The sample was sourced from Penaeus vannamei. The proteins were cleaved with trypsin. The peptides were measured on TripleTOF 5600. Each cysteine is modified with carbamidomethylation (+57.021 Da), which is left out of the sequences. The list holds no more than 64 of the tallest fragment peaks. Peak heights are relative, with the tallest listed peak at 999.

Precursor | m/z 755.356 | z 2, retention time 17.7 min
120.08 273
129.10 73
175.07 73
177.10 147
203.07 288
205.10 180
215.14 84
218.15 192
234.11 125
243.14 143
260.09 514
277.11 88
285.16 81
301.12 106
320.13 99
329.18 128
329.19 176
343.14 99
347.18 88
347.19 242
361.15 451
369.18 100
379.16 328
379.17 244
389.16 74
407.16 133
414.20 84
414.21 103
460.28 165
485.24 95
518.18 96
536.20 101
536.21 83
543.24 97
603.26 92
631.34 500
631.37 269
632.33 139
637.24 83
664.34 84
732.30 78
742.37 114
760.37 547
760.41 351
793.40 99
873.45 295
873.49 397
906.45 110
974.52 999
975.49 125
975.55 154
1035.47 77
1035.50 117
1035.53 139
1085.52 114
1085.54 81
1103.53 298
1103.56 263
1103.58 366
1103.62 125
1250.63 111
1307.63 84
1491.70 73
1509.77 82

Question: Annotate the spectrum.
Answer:
- 218.15: y2 +AK
- 347.19: y3 +E
- 460.28: y4 +I
- 631.34: y6 +GN
- 760.37: y7 +E
- 873.45: y8 +L
- 974.52: y9 +T
- 1103.56: y10 +E
- 1250.63: y11 +F
- 1307.63: y12 +G
- 203.07: b2 +SD
- 260.09: b3 +G
- 407.16: b4 +F
- 536.20: b5 +E
- 637.24: b6 +T
- 129.10: y1-H2O
- 329.18: y3-H2O
- 742.37: y7-H2O
- 1085.54: y10-H2O
- 518.18: b5-H2O
- 175.07: a2
- 215.14: int(TL)
- 285.16: int(GNI)
- 414.20: int(LEGN)
- 120.08: immonium F

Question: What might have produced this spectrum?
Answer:
1) SDGFETLEGNIEAK [firm, 99%]

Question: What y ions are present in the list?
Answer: y2, y3, y4, y6, y7, y8, y9, y10, y11 and y12.

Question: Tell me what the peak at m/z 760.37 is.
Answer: The ion y7 gives the peak at m/z 760.37; it corresponds to the last 7 residues (EGNIEAK), charge 1+.

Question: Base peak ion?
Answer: The peak at m/z 974.52 belongs to y9, i.e. the last 9 residues (TLEGNIEAK), charge 1+.